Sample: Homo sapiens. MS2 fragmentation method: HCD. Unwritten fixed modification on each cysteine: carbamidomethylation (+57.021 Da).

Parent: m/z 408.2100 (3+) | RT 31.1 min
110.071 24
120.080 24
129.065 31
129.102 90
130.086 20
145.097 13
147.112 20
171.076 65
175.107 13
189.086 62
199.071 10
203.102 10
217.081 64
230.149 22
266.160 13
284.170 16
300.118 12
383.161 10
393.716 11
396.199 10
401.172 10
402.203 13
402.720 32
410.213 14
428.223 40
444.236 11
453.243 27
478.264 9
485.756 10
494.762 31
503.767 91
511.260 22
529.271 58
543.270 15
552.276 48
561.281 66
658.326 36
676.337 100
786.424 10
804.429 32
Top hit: TDTTKFTGSHK
Posterior probability: 0.90
Modifications: none
Formula: C52H83N15O19
Calculated mass: 1221.5990 Da
Share of listed intensity explained: 86%
Bonds covered: 9 of 10
Measured neutral mass: 1221.608 Da
Order taken from the database: G8-S9
Annotation: y(1) at 147.112 | y(2) at 284.170 | y(4) at 428.223 | y(5) at 529.271 | y(6) at 676.337 | y(7) at 804.429 | y(7)^2 at 402.720 | y(8)^2 at 453.243 | y(9)^2 at 503.767 | y(10)^2 at 561.281 | b(2) at 217.081 | y(1)-18 at 129.102 | y(1)-17 at 130.086 | y(2)-18 at 266.160 | y(4)-18 at 410.213 | y(5)-18 at 511.260 | y(6)-18 at 658.326 | y(7)-18 at 786.424 | y(7)-18^2 at 393.716 | y(8)-18^2 at 444.236 | y(9)-18^2 at 494.762 | y(10)-18^2 at 552.276 | b(2)-18 at 199.071 | b(3)-18 at 300.118 | a(2) at 189.086 | parent-18^3 at 402.203 | TT-28 internal at 175.107 | TT internal at 203.102 | TK internal at 230.149 | TTKF internal at 478.264 | immonium H at 110.071 | immonium F at 120.080